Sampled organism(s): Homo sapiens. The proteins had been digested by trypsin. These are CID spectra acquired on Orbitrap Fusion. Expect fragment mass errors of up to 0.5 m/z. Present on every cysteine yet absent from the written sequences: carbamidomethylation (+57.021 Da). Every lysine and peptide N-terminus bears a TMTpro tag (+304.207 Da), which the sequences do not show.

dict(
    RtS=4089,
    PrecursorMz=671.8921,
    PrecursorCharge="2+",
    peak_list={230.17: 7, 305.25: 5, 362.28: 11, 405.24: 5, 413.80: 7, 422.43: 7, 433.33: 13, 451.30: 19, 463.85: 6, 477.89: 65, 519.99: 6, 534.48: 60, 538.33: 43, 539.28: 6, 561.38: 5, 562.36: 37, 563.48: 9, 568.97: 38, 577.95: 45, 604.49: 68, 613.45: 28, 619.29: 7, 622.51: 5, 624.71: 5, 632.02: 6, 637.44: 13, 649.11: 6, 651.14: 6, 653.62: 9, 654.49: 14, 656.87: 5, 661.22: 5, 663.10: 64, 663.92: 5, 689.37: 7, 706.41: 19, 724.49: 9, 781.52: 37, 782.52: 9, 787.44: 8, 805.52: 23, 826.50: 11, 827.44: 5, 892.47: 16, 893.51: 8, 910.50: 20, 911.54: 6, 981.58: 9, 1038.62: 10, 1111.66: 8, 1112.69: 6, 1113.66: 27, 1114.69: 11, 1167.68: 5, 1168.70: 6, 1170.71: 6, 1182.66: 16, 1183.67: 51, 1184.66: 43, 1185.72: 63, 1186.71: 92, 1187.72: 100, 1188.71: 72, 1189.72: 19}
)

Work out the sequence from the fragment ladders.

The precursor at m/z 671.8921 with charge 2+ has a neutral mass of 1341.770 Da.

y ions, from the C-terminus, starting at water plus a proton (19.018):
y1 451.30: +432.28 = K(+304.21)
y2 538.33: +87.03 = S
y3 637.44: +99.11 = V
y4 724.49: +87.05 = S
y5 781.52: +57.03 = G
y6 910.50: +128.98 = E
y7 981.58: +71.08 = A
Remaining mass between the last y ion and MH+: 361.20 = G with the terminal +304.21

From the N-terminus, the b series, with one proton (1.007) as its origin:
b1 362.28: +361.27 = G with the terminal +304.21
b2 433.33: +71.05 = A
b3 562.36: +129.03 = E
b4 619.29: +56.93 = G
b5 706.41: +87.12 = S
b6 805.52: +99.11 = V
b7 892.47: +86.95 = S
Step from the final b ion to the whole peptide (MH+ - H2O): 432.30 = K(+304.21)

The spectrum matches GAEGSVSK, whose calculated mass is 1341.775 Da.

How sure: 99%
Identified fragments: 451.30: y1 +K, 538.33: y2 +S, 637.44: y3 +V, 724.49: y4 +S, 781.52: y5 +G, 910.50: y6 +E, 981.58: y7 +A, 362.28: b1 +G, 433.33: b2 +A, 562.36: b3 +E, 619.29: b4 +G, 706.41: b5 +S, 805.52: b6 +V, 892.47: b7 +S, 689.37: b5-NH3, 787.44: b6-H2O, 405.24: a2, 534.48: a3, 663.10: precursor-H2O++, 539.28: y2 isotope, 563.48: b3 isotope, 782.52: y5 isotope, 911.54: y6 isotope